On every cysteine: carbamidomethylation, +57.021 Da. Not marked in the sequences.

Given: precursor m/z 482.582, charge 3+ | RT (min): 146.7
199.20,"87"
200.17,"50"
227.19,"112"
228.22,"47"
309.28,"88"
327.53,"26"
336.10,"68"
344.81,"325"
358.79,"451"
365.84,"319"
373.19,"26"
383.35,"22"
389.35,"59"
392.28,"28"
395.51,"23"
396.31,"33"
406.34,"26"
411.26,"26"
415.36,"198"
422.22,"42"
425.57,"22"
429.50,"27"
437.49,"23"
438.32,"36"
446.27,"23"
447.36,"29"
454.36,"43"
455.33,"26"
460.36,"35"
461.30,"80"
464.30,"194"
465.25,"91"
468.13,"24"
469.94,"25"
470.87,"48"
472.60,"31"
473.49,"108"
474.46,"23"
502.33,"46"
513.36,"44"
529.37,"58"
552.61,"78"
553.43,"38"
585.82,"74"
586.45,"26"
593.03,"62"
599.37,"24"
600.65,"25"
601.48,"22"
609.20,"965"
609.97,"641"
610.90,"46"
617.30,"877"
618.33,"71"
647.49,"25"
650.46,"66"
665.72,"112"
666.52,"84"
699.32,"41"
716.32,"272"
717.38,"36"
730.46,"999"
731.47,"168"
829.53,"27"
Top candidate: NICNDVLDLLEK (99%)
Theoretical neutral mass: 1444.7232 Da | Intensity explained: 44% | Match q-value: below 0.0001 | Protein: 14-3-3 protein zeta (CGI_10014966, K1P9N7) | Organism: Magallana gigas | Order not shown by the fragments: N1-V6, L7-L9, L10-K12
Ions assigned:
y6: 730.46
y5 or b5: 617.30
b6^2+: 358.79
y6^2+: 365.84
b6: 716.32
y7^2+ or b7^2+: 415.36
y6 iso1: 731.47
y5^2+ or b5^2+: 309.28
y3: 389.35
b6 iso1: 717.38

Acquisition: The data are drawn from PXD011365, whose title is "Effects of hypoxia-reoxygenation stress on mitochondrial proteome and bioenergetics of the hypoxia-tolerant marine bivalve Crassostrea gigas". Derived from Magallana gigas. The sample: material: gill mitochondria; extract: phosphoprotein-enriched mitochondrial proteins. The proteins underwent trypsin digestion. For these spectra the fragmentation method was CID. Fragments were measured at unit resolution, so match them within 0.5 m/z.